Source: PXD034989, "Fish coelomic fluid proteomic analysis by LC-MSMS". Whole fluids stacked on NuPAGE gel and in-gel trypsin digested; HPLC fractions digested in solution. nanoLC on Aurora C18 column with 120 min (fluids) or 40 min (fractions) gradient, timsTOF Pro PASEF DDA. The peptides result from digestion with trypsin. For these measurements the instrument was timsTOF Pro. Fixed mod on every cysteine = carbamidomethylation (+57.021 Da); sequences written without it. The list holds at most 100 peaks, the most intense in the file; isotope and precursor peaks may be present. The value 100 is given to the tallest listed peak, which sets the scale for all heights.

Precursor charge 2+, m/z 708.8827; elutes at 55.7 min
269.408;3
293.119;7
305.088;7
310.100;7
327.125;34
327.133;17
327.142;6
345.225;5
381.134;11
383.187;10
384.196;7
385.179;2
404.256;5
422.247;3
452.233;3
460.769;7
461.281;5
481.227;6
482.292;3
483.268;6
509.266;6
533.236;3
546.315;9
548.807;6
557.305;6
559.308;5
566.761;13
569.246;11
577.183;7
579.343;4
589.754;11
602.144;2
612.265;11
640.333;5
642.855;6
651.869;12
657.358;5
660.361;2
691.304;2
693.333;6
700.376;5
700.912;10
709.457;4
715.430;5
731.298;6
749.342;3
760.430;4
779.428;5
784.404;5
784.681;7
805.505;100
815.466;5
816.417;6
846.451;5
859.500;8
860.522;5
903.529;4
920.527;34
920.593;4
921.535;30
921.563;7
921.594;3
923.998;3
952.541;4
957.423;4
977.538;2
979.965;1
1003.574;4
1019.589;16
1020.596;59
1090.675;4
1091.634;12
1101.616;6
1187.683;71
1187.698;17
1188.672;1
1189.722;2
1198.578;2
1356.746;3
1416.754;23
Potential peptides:
#1 DNPAVDPIIHGLR (near certain)
Molecular formula: C62H101N19O19
Calculated monoisotopic mass: 1415.7521 Da
Precursor error: -0.9 ppm
Intensity explained: 44%
Backbone bonds with an ion: 7 of 12
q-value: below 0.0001
Residues the ladder does not order: D1-N2, P7-I9, G11-R13
Peak identities: y3 = 345.225, y4 = 482.292, y7 = 805.505, y8 = 920.527, y8++ = 460.769, y9 = 1019.589, y11 = 1187.683, b3 = 327.133, b6 = 612.265, y12-NH3++ = 642.855, b3-NH3 = 310.100, b4-NH3 = 381.134, b7-H2O = 691.304, parent-NH3++ = 700.376, parent = 1416.754, y8 13C = 921.535